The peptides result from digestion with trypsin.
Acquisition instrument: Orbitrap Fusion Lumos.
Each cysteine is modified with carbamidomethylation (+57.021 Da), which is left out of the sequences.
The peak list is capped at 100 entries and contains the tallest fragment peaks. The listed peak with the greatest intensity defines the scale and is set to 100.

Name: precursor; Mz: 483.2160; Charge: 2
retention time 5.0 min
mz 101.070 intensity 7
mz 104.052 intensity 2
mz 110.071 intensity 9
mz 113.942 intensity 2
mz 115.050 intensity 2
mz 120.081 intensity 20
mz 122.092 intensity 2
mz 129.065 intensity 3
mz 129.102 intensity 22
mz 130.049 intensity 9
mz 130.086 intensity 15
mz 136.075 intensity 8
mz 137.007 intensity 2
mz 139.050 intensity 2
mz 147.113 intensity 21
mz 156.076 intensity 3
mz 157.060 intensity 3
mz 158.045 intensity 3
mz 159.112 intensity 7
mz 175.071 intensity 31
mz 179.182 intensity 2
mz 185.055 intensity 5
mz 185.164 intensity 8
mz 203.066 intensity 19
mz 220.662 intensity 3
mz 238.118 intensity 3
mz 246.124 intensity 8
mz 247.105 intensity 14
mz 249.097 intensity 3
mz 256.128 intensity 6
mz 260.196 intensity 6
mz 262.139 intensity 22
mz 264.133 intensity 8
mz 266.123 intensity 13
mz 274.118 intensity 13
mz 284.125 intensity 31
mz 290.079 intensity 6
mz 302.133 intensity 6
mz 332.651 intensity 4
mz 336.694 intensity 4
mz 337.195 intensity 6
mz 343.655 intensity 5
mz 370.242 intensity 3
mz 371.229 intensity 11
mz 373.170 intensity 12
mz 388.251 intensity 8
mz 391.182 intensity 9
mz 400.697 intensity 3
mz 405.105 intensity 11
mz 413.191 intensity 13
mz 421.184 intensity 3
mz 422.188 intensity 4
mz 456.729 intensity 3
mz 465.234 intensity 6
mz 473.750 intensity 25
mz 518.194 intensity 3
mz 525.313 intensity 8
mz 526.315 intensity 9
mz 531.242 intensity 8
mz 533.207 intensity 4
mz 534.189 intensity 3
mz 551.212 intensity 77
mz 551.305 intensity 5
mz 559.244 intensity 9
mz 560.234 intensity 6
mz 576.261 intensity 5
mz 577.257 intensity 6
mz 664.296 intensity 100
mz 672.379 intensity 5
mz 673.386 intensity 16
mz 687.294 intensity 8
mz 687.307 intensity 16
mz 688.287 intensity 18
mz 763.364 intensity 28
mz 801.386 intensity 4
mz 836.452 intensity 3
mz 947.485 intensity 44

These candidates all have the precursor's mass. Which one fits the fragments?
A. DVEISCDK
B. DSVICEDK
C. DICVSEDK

Choose B, DSVICEDK. Matching the b and y ions to the spectrum gives 2 for A, 9 for B and 3 for C.

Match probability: 99%
Ions assigned:
- 664.296: y5
- 551.212: y4
- 284.125: b3-H2O
- 175.071: a2
- 763.364: y6
- 129.102: y1-H2O
- 262.139: y2
- 147.113: y1
- 203.066: b2
- 130.086: y1-NH3
- 373.170: y3-H2O
- 405.105: internal-CED
- 391.182: y3
- 290.079: internal-CE
- 302.133: b3
- 185.055: b2-H2O
- 533.207: y4-H2O
- 332.651: y5^2
- 518.194: internal-ICED
- 534.189: y4-NH3